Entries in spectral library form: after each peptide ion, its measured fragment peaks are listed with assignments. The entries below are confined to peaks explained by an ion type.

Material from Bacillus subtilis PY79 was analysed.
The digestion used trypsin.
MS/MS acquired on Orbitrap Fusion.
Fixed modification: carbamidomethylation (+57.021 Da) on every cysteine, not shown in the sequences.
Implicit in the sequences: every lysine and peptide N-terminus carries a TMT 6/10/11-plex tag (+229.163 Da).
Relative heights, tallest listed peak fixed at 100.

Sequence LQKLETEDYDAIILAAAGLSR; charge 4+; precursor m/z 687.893
136.076	3	immonium Y
175.119	3	y1
230.171	5	cleaved tag
432.258	6	y4
503.295	7	y5
574.332	10	y6
645.370	17	y7
758.454	13	y8
871.538	8	y9
939.519	2	b12^2
941.656	2	b4
1070.697	9	b5
1171.744	4	b6
1300.790	7	b7
1415.818	32	b8
1578.882	6	b9
1675.898	4	b10-H2O
1693.908	100	b10
1736.950	4	a11
1764.945	81	b11
1850.033	4	a12
1878.030	21	b12
Reliability: 99%